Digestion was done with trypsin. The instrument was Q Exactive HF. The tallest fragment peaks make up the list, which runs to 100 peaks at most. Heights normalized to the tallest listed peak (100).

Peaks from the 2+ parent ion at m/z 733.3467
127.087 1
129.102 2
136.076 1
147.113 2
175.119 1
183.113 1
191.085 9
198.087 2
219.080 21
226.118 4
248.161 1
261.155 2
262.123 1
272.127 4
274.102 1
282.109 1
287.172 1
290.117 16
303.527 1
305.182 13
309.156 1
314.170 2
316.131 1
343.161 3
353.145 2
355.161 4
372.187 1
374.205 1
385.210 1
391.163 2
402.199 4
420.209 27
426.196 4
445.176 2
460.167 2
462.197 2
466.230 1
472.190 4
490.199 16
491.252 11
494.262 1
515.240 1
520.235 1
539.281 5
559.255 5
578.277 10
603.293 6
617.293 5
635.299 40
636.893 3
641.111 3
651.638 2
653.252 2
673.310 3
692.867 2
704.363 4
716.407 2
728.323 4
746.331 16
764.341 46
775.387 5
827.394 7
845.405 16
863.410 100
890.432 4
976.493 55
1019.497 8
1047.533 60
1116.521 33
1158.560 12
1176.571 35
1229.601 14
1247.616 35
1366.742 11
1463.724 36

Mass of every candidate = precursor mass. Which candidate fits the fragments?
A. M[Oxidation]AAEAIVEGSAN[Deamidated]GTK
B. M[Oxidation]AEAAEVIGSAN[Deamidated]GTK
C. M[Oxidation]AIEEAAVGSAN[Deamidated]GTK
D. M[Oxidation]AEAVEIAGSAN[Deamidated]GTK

A, i.e. M[Oxidation]AAEAIVEGSAN[Deamidated]GTK.

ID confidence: 0.99
Assignments:
863.41,y(9)
1047.53,y(11)
976.49,y(10)
764.34,y(8)
635.30,y(7)
1176.57,y(12)
1247.62,y(13)
420.21,y(4)
219.08,b(2)
490.20,b(5)
290.12,b(3)
845.41,y(9)-H2O
746.33,y(8)-H2O
1229.60,y(13)-H2O
305.18,y(3)
1158.56,y(12)-H2O
578.28,y(6)
191.09,a(2)
539.28,b(6)-CH4SO
617.29,y(7)-H2O
226.12,b(3)-CH4SO
472.19,b(5)-H2O
426.20,b(5)-CH4SO
355.16,b(4)-CH4SO
402.20,y(4)-H2O
343.16,internal-AAEA
129.10,y(1)-H2O
314.17,internal-EAI
147.11,y(1)
262.12,a(3)
248.16,y(2)
385.21,internal-AEAI
274.10,internal-EGS
287.17,y(3)-H2O